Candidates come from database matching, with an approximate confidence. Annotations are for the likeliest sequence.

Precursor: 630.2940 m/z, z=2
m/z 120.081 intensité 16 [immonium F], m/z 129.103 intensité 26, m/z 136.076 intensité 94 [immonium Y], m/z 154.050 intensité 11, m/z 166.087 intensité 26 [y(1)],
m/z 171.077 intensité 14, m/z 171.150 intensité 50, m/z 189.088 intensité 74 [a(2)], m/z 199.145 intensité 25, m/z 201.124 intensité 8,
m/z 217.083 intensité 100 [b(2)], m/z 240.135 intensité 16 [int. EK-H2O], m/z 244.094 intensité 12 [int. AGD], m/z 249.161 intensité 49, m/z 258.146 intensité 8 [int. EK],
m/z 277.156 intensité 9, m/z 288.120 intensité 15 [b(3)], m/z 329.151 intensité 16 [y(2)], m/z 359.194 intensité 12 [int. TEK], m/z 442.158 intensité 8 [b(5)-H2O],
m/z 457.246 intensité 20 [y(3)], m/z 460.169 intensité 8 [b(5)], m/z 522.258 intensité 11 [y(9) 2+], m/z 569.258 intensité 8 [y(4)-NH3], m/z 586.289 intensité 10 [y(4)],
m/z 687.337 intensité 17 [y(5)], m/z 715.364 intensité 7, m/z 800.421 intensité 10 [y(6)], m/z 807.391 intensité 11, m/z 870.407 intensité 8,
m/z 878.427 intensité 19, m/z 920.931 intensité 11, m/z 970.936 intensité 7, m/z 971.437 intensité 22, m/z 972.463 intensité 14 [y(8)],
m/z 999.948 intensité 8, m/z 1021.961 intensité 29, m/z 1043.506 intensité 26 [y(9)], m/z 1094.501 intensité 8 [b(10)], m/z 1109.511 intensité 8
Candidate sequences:
1) SEAGDLTEKYF, confident, 99%
Mods: none
Calculated mass: 1258.5717 Da
Precursor error: +1.3 ppm
Intensity explained: 62%
Cleavages seen: 8 of 10
Neutral mass: 1258.573 Da
Stretches of unproven order: S1-E2, G4-D5

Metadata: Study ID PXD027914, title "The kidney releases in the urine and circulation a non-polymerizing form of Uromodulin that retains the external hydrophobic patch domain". Biological source: Homo sapiens. Conditions of this sample: method: Orbitrap Fusion Lumos, chymotrypsin digest, EThcD. enzyme=chymotrypsin. Precursor fragmentation: HCD.